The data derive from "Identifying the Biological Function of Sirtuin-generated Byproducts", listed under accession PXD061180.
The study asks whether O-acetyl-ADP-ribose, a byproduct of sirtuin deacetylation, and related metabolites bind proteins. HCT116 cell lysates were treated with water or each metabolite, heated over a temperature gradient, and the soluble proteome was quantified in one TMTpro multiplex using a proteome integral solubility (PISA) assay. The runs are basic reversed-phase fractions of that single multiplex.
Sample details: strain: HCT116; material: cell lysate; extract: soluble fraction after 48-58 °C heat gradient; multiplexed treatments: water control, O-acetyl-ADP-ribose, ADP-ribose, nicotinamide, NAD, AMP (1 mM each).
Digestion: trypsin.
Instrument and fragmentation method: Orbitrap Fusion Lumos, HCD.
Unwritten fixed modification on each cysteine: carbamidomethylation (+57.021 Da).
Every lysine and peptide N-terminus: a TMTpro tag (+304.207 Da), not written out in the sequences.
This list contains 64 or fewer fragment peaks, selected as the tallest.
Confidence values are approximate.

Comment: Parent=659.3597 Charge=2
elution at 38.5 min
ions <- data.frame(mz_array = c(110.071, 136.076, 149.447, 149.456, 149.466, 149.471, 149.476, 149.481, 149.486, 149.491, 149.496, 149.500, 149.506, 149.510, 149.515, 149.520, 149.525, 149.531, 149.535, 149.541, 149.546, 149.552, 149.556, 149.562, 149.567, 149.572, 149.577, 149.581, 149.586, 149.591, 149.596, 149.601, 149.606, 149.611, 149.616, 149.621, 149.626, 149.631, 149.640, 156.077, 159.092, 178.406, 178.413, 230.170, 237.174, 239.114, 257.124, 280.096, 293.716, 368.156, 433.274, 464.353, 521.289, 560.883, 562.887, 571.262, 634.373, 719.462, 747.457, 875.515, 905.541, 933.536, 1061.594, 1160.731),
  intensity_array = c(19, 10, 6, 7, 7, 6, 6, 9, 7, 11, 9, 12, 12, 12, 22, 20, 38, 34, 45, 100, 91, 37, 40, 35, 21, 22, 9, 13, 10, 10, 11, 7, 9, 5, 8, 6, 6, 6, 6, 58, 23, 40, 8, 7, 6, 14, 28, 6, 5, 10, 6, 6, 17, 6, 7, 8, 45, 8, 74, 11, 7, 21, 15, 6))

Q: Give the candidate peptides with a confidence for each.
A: SELLWQTH (very high)

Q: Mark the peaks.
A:
mz,ion
747.46,b4
156.08,y1
634.37,b3
257.12,y2
159.09,imm W
933.54,b5
110.07,imm H
521.29,b2
1061.59,b6
239.11,y2-H2O
368.16,y3-NH3
719.46,a4
571.26,y4
905.54,a5

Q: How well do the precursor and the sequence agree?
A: Against the calculated m/z of 659.3597, the error is -0.1 ppm.

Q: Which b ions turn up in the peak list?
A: b2, b3, b4, b5 and b6.

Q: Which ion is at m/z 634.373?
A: The signal at m/z 634.373 corresponds to b3, namely the first 3 residues (SEL), charge 1+.

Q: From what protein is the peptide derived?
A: Zinc finger protein 830 (ZNF830, Q96NB3), residues 62 to 69.